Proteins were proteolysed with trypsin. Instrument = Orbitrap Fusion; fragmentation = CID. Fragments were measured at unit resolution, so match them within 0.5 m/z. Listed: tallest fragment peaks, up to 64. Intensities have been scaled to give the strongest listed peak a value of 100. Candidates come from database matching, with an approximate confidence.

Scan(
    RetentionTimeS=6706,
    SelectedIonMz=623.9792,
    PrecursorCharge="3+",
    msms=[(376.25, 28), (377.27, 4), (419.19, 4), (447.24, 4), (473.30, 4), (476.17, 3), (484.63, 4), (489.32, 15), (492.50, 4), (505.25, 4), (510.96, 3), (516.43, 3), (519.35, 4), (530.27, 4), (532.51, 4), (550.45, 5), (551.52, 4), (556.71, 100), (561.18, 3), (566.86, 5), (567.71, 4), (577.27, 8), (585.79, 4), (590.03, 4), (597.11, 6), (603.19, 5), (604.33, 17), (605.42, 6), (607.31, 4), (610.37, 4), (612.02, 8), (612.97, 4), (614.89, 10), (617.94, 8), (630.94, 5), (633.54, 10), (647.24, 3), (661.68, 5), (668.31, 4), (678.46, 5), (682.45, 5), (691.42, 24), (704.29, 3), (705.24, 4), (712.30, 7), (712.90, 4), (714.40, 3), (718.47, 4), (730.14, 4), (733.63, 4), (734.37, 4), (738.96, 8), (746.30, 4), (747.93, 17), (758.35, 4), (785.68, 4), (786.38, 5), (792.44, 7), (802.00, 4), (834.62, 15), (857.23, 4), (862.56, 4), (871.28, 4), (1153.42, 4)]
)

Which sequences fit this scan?
DSPFYQHYDLDLK[TMT6plex] 99%

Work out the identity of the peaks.
ion	m/z
y11^3	556.71
y1	376.25
b11^2	691.42
b12^2	747.93
y3	604.33
y2	489.32
y11^2	834.62
b10^2	633.54
precursor-H2O^3	617.94
b12-H2O^2	738.96
y3 M+1	605.42
y7^2	566.86
y8^2	630.94
b4	447.24
b9	1153.42
b5	610.37
y1 M+1	377.27

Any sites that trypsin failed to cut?
It has none.

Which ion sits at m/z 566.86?
You are looking at y7^2 at m/z 566.86, which corresponds to the last 7 residues (HYDLDLK), charge 2+.

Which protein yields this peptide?
Ribosomal protein S6 kinase alpha-5 (RPS6KA5, O75582), residues 416 to 428.